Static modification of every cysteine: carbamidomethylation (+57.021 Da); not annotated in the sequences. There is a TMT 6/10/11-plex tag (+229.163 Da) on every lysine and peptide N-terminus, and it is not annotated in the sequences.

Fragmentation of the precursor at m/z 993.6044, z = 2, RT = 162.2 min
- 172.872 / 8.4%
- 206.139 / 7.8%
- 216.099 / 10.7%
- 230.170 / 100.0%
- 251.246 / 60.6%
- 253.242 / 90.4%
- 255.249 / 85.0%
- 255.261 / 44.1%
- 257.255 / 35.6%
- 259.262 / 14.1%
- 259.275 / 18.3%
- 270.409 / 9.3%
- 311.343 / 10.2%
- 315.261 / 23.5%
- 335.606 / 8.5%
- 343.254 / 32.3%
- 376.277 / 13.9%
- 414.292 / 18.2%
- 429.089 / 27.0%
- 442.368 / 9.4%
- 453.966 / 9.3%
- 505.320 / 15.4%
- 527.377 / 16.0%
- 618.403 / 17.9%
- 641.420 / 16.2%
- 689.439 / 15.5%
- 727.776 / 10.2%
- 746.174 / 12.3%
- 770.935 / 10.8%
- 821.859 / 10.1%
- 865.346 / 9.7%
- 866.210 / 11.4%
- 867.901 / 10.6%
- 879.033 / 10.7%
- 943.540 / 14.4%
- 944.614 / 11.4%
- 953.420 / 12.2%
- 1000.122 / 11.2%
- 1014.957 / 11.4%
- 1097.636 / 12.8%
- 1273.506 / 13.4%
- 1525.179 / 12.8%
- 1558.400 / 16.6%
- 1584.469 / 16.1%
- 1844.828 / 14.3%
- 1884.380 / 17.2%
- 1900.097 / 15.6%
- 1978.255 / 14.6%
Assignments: 376.277 = y1, 505.320 = y2, 618.403 = y3, 689.439 = y4, 343.254 = b1, 414.292 = b2, 527.377 = b3, 641.420 = b4, 943.540 = b7, 315.261 = a1, 230.170 = intact tag
Peptide: IALNTSNIIQAIEK
P(correct): 99%
Modifications: only the fixed ones; Formula: C83[13C]8H158N20[15N]2O26; Precursor mass error: +0.8 ppm; Bond coverage: 9 of 13; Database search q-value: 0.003; Observed mass: 1985.194 Da; Termini: one end was not made by the enzyme

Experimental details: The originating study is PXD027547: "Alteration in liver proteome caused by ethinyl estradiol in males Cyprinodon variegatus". Sample from Cyprinodon variegatus. The sample: run type: fraction series; material: liver; sex: male; TMT mix: 5 ethinyl estradiol 100 ng/L pools and 5 solvent control (DMSO) pools; time: 7 days exposure. The sample was digested using trypsin. Source instrument: LTQ Orbitrap Elite.